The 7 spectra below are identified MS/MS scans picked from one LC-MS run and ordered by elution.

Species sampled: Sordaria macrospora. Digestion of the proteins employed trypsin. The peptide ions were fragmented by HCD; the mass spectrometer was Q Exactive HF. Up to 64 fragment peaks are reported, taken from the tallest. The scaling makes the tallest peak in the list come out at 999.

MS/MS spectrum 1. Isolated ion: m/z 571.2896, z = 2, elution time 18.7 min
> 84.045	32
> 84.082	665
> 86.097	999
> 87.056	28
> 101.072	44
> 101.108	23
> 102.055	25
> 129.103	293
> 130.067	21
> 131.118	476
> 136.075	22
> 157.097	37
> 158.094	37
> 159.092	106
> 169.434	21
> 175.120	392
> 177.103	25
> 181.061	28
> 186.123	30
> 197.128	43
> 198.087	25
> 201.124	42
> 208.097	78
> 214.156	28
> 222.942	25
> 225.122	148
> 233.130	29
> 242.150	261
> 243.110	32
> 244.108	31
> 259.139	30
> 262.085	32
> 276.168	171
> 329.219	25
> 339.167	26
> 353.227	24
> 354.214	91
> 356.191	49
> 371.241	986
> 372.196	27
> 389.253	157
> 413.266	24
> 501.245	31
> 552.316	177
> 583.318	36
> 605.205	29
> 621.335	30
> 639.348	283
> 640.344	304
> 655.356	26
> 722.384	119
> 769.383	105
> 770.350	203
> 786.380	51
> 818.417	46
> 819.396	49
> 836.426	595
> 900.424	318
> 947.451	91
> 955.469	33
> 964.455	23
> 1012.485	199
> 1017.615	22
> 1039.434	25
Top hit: LQNM(ox)SYLTR
Conf.: near certain
PTMs: oxidation on M4 | Intensity explained: 59% | Precursor neutral mass: 1140.565 Da
What each peak is:
> 84.045	32 "Imm-Q-17"
> 84.082	665 "?"
> 86.097	999 "Imm-L/I"
> 87.056	28 "Imm-N"
> 101.072	44 "Imm-Q"
> 101.108	23 "?"
> 102.055	25 "?"
> 129.103	293 "?"
> 130.067	21 "?"
> 131.118	476 "?"
> 136.075	22 "Imm-Y"
> 157.097	37 "?"
> 158.094	37 "y1-17"
> 159.092	106 "?"
> 169.434	21 "?"
> 175.120	392 "y1"
> 177.103	25 "?"
> 181.061	28 "?"
> 186.123	30 "?"
> 197.128	43 "?"
> 198.087	25 "?"
> 201.124	42 "?"
> 208.097	78 "?"
> 214.156	28 "a2"
> 222.942	25 "?"
> 225.122	148 "b2-17"
> 233.130	29 "?"
> 242.150	261 "b2"
> 243.110	32 "QN internal"
> 244.108	31 "?"
> 259.139	30 "y2-17"
> 262.085	32 "NM(ox) internal"
> 276.168	171 "y2"
> 329.219	25 "?"
> 339.167	26 "b3-17"
> 353.227	24 "?"
> 354.214	91 "?"
> 356.191	49 "b3"
> 371.241	986 "y3-18"
> 372.196	27 "?"
> 389.253	157 "y3"
> 413.266	24 "?"
> 501.245	31 "?"
> 552.316	177 "y4"
> 583.318	36 "?"
> 605.205	29 "?"
> 621.335	30 "y5-18"
> 639.348	283 "y5"
> 640.344	304 "?"
> 655.356	26 "?"
> 722.384	119 "y6-64"
> 769.383	105 "?"
> 770.350	203 "?"
> 786.380	51 "y6"
> 818.417	46 "?"
> 819.396	49 "?"
> 836.426	595 "y7-64"
> 900.424	318 "y7"
> 947.451	91 "?"
> 955.469	33 "?"
> 964.455	23 "?"
> 1012.485	199 "?"
> 1017.615	22 "?"
> 1039.434	25 "?"

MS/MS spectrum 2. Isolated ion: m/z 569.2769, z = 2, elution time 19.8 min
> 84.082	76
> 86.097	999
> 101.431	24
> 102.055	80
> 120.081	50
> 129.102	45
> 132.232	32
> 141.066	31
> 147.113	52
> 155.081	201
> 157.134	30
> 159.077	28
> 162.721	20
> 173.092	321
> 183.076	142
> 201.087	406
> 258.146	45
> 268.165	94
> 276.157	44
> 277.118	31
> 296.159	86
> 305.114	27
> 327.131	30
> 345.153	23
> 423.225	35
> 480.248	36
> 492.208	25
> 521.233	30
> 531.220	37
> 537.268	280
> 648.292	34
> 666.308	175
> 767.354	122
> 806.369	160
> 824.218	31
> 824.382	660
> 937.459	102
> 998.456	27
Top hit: EAIGTEGGFEK
Conf.: near certain
PTMs: none | Intensity explained: 86% | Precursor neutral mass: 1136.539 Da
What each peak is:
> 84.082	76 "Imm-K-17"
> 86.097	999 "Imm-L/I"
> 101.431	24 "?"
> 102.055	80 "a1"
> 120.081	50 "Imm-F"
> 129.102	45 "y1-18"
> 132.232	32 "?"
> 141.066	31 "GT-18 internal"
> 147.113	52 "y1"
> 155.081	201 "?"
> 157.134	30 "?"
> 159.077	28 "GT internal"
> 162.721	20 "?"
> 173.092	321 "a2"
> 183.076	142 "b2-18"
> 201.087	406 "b2"
> 258.146	45 "y2-18"
> 268.165	94 "?"
> 276.157	44 "y2"
> 277.118	31 "FE internal"
> 296.159	86 "b3-18"
> 305.114	27 "?"
> 327.131	30 "?"
> 345.153	23 "?"
> 423.225	35 "y3"
> 480.248	36 "y4"
> 492.208	25 "?"
> 521.233	30 "?"
> 531.220	37 "?"
> 537.268	280 "y5"
> 648.292	34 "y6-18"
> 666.308	175 "y6"
> 767.354	122 "y7"
> 806.369	160 "y8-18"
> 824.218	31 "?"
> 824.382	660 "y8"
> 937.459	102 "y9"
> 998.456	27 "?"

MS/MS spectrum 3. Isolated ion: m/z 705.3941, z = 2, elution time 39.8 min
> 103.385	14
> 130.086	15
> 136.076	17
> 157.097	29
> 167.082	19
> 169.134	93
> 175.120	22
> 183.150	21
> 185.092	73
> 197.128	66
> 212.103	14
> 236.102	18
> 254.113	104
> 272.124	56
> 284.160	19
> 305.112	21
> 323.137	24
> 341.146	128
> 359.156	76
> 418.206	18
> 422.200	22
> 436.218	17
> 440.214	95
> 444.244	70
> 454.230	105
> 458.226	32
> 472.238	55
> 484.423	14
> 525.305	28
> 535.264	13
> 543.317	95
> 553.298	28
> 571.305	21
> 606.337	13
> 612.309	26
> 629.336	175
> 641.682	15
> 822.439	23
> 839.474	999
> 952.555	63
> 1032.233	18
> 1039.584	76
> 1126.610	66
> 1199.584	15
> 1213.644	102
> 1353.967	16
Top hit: VPSSSIPIPNVSGR
Conf.: near certain
PTMs: none | Intensity explained: 77% | Precursor neutral mass: 1408.774 Da
What each peak is:
> 103.385	14 "?"
> 130.086	15 "?"
> 136.076	17 "?"
> 157.097	29 "PS-28 internal"
> 167.082	19 "PS-18 internal"
> 169.134	93 "a2"
> 175.120	22 "y1"
> 183.150	21 "?"
> 185.092	73 "PS internal"
> 197.128	66 "b2"
> 212.103	14 "PN internal"
> 236.102	18 "?"
> 254.113	104 "PSS-18 internal"
> 272.124	56 "PSS internal"
> 284.160	19 "b3"
> 305.112	21 "?"
> 323.137	24 "?"
> 341.146	128 "?"
> 359.156	76 "PSSS internal"
> 418.206	18 "?"
> 422.200	22 "?"
> 436.218	17 "?"
> 440.214	95 "b5-18"
> 444.244	70 "?"
> 454.230	105 "?"
> 458.226	32 "b5"
> 472.238	55 "PSSSI internal"
> 484.423	14 "?"
> 525.305	28 "?"
> 535.264	13 "?"
> 543.317	95 "?"
> 553.298	28 "b6-18"
> 571.305	21 "b6"
> 606.337	13 "?"
> 612.309	26 "y6-17"
> 629.336	175 "y6"
> 641.682	15 "?"
> 822.439	23 "y8-17"
> 839.474	999 "y8"
> 952.555	63 "y9"
> 1032.233	18 "?"
> 1039.584	76 "y10"
> 1126.610	66 "y11"
> 1199.584	15 "?"
> 1213.644	102 "y12"
> 1353.967	16 "?"

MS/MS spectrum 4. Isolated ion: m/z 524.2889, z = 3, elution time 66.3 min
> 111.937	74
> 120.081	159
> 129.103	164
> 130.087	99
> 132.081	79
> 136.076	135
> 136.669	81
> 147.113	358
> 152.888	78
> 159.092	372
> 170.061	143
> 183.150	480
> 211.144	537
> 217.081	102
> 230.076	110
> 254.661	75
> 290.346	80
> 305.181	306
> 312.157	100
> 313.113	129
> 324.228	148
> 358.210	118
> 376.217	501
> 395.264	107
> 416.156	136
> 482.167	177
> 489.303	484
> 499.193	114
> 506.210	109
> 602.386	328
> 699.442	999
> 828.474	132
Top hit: WNDTIIEPLLAGTK
Conf.: near certain
PTMs: none | Intensity explained: 80% | Precursor neutral mass: 1569.845 Da
What each peak is:
> 111.937	74 "?"
> 120.081	159 "?"
> 129.103	164 "y1-18"
> 130.087	99 "y1-17"
> 132.081	79 "?"
> 136.076	135 "?"
> 136.669	81 "?"
> 147.113	358 "y1"
> 152.888	78 "?"
> 159.092	372 "Imm-W"
> 170.061	143 "?"
> 183.150	480 "PL-28 internal"
> 211.144	537 "PL internal"
> 217.081	102 "DT internal"
> 230.076	110 "ND internal"
> 254.661	75 "?"
> 290.346	80 "?"
> 305.181	306 "y3"
> 312.157	100 "?"
> 313.113	129 "?"
> 324.228	148 "PLL internal"
> 358.210	118 "y4-18"
> 376.217	501 "y4"
> 395.264	107 "PLLA internal"
> 416.156	136 "b3"
> 482.167	177 "?"
> 489.303	484 "y5"
> 499.193	114 "b4-18"
> 506.210	109 "?"
> 602.386	328 "y6"
> 699.442	999 "y7"
> 828.474	132 "y8"

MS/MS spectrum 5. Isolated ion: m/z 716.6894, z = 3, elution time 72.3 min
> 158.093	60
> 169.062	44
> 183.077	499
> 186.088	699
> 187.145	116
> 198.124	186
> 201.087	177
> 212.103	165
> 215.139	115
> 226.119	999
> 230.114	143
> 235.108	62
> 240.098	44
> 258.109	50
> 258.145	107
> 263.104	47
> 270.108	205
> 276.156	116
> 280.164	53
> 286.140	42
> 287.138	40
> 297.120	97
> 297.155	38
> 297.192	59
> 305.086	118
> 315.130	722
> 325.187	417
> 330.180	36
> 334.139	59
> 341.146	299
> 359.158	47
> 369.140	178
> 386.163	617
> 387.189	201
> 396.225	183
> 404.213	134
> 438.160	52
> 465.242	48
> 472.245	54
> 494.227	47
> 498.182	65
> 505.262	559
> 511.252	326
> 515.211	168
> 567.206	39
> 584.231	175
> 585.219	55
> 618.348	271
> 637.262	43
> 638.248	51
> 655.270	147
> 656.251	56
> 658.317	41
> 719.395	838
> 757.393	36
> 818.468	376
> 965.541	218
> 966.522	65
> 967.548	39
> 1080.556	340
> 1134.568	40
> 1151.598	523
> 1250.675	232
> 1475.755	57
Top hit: (ac)-SANAESAPQVADFVTLTQEK
Conf.: near certain
PTMs: acetylation on the N-terminus | Intensity explained: 92% | Precursor neutral mass: 2147.046 Da
What each peak is:
> 158.093	60 "AN-28 internal"
> 169.062	44 "?"
> 183.077	499 "b2-18"
> 186.088	699 "AN internal"
> 187.145	116 "TL-28 internal"
> 198.124	186 "PQ-28 internal"
> 201.087	177 "b2"
> 212.103	165 "TQ-18 internal"
> 215.139	115 "TL internal"
> 226.119	999 "PQ internal"
> 230.114	143 "TQ internal"
> 235.108	62 "DF-28 internal"
> 240.098	44 "QE-18 internal"
> 258.109	50 "QE internal"
> 258.145	107 "y2-18"
> 263.104	47 "DF internal"
> 270.108	205 "?"
> 276.156	116 "y2"
> 280.164	53 "?"
> 286.140	42 "VAD internal"
> 287.138	40 "a3"
> 297.120	97 "b3-18"
> 297.155	38 "APQ internal"
> 297.192	59 "?"
> 305.086	118 "?"
> 315.130	722 "b3"
> 325.187	417 "PQV internal"
> 330.180	36 "?"
> 334.139	59 "ADF internal"
> 341.146	299 "TQE-18 internal"
> 359.158	47 "TQE internal"
> 369.140	178 "b4-17"
> 386.163	617 "b4"
> 387.189	201 "y3-17"
> 396.225	183 "APQV internal"
> 404.213	134 "y3"
> 438.160	52 "?"
> 465.242	48 "?"
> 472.245	54 "LTQE internal"
> 494.227	47 "?"
> 498.182	65 "b5-17"
> 505.262	559 "y4"
> 511.252	326 "PQVAD internal"
> 515.211	168 "b5"
> 567.206	39 "?"
> 584.231	175 "b6-18"
> 585.219	55 "b6-17"
> 618.348	271 "y5"
> 637.262	43 "?"
> 638.248	51 "?"
> 655.270	147 "b7-18"
> 656.251	56 "b7-17"
> 658.317	41 "PQVADF internal"
> 719.395	838 "y6"
> 757.393	36 "?"
> 818.468	376 "y7"
> 965.541	218 "y8"
> 966.522	65 "?"
> 967.548	39 "?"
> 1080.556	340 "y9"
> 1134.568	40 "y10-17"
> 1151.598	523 "y10"
> 1250.675	232 "y11"
> 1475.755	57 "y13"

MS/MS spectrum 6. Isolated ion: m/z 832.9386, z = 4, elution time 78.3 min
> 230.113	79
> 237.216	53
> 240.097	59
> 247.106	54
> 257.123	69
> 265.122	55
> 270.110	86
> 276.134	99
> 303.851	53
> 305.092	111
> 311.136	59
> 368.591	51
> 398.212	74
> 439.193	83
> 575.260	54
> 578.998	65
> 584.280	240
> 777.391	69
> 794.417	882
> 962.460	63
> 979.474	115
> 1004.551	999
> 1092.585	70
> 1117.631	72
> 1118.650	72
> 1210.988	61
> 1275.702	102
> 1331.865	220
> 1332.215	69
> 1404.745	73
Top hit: AGFYAENLLLYTQQAQLEGTLPLPIGENHK
Conf.: very likely
PTMs: none | Intensity explained: 75% | Precursor neutral mass: 3327.725 Da
What each peak is:
> 230.113	79 "TQ internal"
> 237.216	53 "?"
> 240.097	59 "?"
> 247.106	54 "?"
> 257.123	69 "QQ internal"
> 265.122	55 "?"
> 270.110	86 "?"
> 276.134	99 "b3"
> 303.851	53 "?"
> 305.092	111 "?"
> 311.136	59 "FY internal"
> 368.591	51 "?"
> 398.212	74 "y3"
> 439.193	83 "b4"
> 575.260	54 "?"
> 578.998	65 "?"
> 584.280	240 "y5"
> 777.391	69 "y7-17"
> 794.417	882 "y7"
> 962.460	63 "b9-17"
> 979.474	115 "b9"
> 1004.551	999 "y9"
> 1092.585	70 "b10"
> 1117.631	72 "y10"
> 1118.650	72 "?"
> 1210.988	61 "?"
> 1275.702	102 "y12"
> 1331.865	220 "?"
> 1332.215	69 "?"
> 1404.745	73 "y13"

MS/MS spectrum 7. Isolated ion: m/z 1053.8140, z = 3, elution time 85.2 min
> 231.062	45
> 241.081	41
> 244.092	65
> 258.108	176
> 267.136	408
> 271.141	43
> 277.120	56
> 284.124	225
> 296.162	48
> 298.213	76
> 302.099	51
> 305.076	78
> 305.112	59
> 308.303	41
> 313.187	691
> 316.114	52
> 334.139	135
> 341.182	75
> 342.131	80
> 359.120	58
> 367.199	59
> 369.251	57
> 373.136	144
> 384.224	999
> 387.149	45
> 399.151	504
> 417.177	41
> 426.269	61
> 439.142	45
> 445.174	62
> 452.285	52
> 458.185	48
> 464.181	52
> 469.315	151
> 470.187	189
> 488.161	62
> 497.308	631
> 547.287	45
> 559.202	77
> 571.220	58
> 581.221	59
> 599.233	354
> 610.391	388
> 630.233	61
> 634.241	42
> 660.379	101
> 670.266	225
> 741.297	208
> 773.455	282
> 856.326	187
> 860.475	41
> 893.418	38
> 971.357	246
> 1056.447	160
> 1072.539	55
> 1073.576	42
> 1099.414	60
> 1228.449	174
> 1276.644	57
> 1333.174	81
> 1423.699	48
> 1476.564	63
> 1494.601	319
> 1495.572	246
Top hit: AIQAILYSTEEGFEIPDADAEAADDQETF
Conf.: very likely
PTMs: none | Intensity explained: 68% | Precursor neutral mass: 3158.420 Da
What each peak is:
> 231.062	45 "DD internal"
> 241.081	41 "?"
> 244.092	65 "DQ internal"
> 258.108	176 "QE internal"
> 267.136	408 "y2"
> 271.141	43 "?"
> 277.120	56 "FE internal"
> 284.124	225 "PDA internal"
> 296.162	48 "b3-17"
> 298.213	76 "AIL internal"
> 302.099	51 "DAD internal"
> 305.076	78 "?"
> 305.112	59 "?"
> 308.303	41 "?"
> 313.187	691 "b3"
> 316.114	52 "EEG internal"
> 334.139	135 "EGF internal"
> 341.182	75 "?"
> 342.131	80 "?"
> 359.120	58 "DDQ internal"
> 367.199	59 "b4-17"
> 369.251	57 "?"
> 373.136	144 "DQE internal"
> 384.224	999 "b4"
> 387.149	45 "ADAE internal"
> 399.151	504 "PDAD internal"
> 417.177	41 "?"
> 426.269	61 "IQAI internal"
> 439.142	45 "?"
> 445.174	62 "?"
> 452.285	52 "?"
> 458.185	48 "?"
> 464.181	52 "?"
> 469.315	151 "a5"
> 470.187	189 "PDADA internal"
> 488.161	62 "DDQE internal"
> 497.308	631 "b5"
> 547.287	45 "?"
> 559.202	77 "?"
> 571.220	58 "?"
> 581.221	59 "?"
> 599.233	354 "PDADAE internal"
> 610.391	388 "b6"
> 630.233	61 "?"
> 634.241	42 "?"
> 660.379	101 "?"
> 670.266	225 "?"
> 741.297	208 "?"
> 773.455	282 "b7"
> 856.326	187 "?"
> 860.475	41 "?"
> 893.418	38 "?"
> 971.357	246 "?"
> 1056.447	160 "?"
> 1072.539	55 "?"
> 1073.576	42 "?"
> 1099.414	60 "?"
> 1228.449	174 "?"
> 1276.644	57 "b12"
> 1333.174	81 "?"
> 1423.699	48 "b13"
> 1476.564	63 "y14-18"
> 1494.601	319 "y14"
> 1495.572	246 "?"